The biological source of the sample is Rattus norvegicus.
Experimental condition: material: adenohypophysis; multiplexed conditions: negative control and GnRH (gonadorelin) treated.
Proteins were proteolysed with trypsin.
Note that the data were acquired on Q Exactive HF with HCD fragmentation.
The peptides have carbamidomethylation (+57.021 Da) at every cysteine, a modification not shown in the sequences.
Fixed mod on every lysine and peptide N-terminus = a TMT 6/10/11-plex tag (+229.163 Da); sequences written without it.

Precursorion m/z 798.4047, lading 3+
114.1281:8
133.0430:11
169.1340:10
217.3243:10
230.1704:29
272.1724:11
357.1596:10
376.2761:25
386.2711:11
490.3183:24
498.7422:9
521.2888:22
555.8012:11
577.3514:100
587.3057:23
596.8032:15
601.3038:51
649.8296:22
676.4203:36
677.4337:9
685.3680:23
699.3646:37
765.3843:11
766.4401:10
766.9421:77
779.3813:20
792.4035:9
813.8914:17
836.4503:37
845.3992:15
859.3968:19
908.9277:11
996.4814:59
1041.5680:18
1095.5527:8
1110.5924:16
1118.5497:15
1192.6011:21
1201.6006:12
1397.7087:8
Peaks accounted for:
133.04 Imm-C(cam)
230.17 tag ion
357.16 int CPV
376.28 y1
386.27 b1
490.32 y2
498.74 y6^2
521.29 b7^2
577.35 y3
596.80 y8^2
601.30 b8^2
649.83 b9^2
676.42 y4
699.36 b10^2
779.38 b11^2
792.40 p-H2O^3
836.45 y5
859.40 b12^2
908.93 b13^2
996.48 y6
1041.57 b7
1095.55 y7
1192.60 y8
1201.60 b8
1397.71 b10
Best hit: RPVGSWECPVCCVSNK (0.99)
Modifications: only the fixed ones
Formula: C96[13C]8H167N27[15N]2O29S3
Monoisotopic mass: 2392.1856 Da
Mass error: +2.8 ppm
Explained intensity: 70%
Bond coverage: 10 of 15
Taxon: Rattus norvegicus
Residues the ladder does not order: P2-E7